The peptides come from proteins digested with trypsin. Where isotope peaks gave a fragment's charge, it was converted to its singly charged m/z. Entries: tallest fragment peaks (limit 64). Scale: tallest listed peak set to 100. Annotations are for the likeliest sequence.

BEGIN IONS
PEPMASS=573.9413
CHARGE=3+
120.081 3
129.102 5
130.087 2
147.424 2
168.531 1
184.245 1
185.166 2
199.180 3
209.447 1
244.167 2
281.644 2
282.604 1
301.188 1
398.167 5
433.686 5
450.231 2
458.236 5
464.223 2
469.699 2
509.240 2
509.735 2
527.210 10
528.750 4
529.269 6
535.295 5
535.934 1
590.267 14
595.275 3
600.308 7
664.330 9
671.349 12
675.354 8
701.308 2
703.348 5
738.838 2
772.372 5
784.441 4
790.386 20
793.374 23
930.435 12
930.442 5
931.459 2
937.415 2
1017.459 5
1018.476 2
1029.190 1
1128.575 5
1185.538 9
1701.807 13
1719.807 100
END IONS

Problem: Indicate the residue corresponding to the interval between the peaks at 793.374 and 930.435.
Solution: The gap is 137.061, which matches histidine (H), residue mass 137.059.

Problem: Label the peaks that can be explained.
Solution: 244.167: y2 +PK, 301.188: y3 +G, 535.295: y5 +FS, 664.330: y6 +E, 793.374: y7 +E, 930.435: y8 +H, 1017.459: y9 +S, 509.240: y9²⁺, 590.267: b5, 703.348: b6 +I, 790.386: b7 +S, 464.223: b8²⁺ +H, 528.750: b9²⁺ +E, 1185.538: b10 +E, 738.838: b13²⁺ +FSG, 129.102: y1-H2O, 130.087: y1-NH3, 772.372: b7-H2O, 701.308: b12-H2O²⁺, 1719.807: p, 120.081: immonium F

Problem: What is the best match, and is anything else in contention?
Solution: DRNGFISHEEFSGPK
Conf.: very strong

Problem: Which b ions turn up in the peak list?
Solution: b5, b6, b7, b8, b9, b10 and b13.

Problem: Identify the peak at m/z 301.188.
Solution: What appears at m/z 301.188 is y3, namely the last 3 residues (GPK), charge 1+.

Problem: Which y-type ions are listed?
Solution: y2, y3, y5, y6, y7, y8 and y9.